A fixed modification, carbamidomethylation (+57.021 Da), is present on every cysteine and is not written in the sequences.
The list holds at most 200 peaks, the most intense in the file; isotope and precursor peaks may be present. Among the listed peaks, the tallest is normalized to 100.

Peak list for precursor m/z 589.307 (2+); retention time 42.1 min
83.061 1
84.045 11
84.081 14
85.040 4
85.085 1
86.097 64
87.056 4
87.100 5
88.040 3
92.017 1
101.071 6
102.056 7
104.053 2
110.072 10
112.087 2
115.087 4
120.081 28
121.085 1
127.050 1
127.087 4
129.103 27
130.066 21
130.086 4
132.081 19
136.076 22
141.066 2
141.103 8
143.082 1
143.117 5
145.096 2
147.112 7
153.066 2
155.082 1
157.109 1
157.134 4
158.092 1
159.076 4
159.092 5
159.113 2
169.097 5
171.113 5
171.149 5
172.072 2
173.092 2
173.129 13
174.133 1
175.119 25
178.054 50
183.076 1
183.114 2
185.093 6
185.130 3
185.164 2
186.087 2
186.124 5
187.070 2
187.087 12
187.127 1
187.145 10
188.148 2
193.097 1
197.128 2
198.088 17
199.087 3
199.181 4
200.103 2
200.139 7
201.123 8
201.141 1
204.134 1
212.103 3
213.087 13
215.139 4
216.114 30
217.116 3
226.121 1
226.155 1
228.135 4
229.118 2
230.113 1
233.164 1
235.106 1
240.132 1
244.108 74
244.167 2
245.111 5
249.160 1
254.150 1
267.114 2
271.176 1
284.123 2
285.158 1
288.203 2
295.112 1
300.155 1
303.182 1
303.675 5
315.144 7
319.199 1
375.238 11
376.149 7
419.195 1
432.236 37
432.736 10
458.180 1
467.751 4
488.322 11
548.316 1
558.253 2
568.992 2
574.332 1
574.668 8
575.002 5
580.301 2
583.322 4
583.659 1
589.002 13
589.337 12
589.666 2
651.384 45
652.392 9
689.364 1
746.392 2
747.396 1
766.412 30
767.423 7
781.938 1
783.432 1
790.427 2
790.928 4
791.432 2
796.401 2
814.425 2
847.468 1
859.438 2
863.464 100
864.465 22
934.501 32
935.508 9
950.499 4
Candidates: {"GWAPDYISIR": "65%", "GWAPDYLSIR": "30%"}
Neutral mass: 1176.599 Da
Ions assigned for the first candidate: y1 175.12 | y2 288.20 | y3 375.24 | y4 488.32 | y5 651.38 | y6 766.41 | y7 863.46 | y7++ 432.24 | y8 934.50 | y8++ 467.75 | b2 244.11 | b3 315.14 | y1-H2O 157.11 | y1-NH3 158.09 | y2-NH3 271.18 | a2 216.11 | prec-H2O++ 580.30 | int. AP-CO 141.10 | int. AP 169.10 | int. IS-CO 173.13 | int. IS-H2O 183.11 | int. PD-CO 185.09 | int. IS 201.12 | int. PD 213.09 | int. APD 284.12 | int. PDY 376.15 | Imm-L/I 86.10 | Imm-D 88.04 | Imm-R-NH3 112.09 | Imm-Y 136.08 | Imm-W 159.09 | Imm-L/I 13C 87.10 | int. IS-CO 13C 174.13 | a2 13C 217.12 | b2 13C 245.11 | y7++ 13C 432.74 | y5 13C 652.39 | y7 13C 864.47 | y8 13C 935.51

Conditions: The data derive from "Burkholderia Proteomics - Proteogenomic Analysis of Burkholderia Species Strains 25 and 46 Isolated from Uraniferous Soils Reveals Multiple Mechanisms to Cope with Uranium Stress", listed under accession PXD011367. Species: Burkholderia sp. H5.7(2011). Recorded for this sample: strain: SRS-46; genome: SAMN08567954; material: cells; treatment: uranyl nitrate; dose: 1000 µM uranium; time: 1 day; medium: 4 M medium with 0.04% yeast extract. Peptides were generated by digestion with trypsin. Instrument | Q Exactive.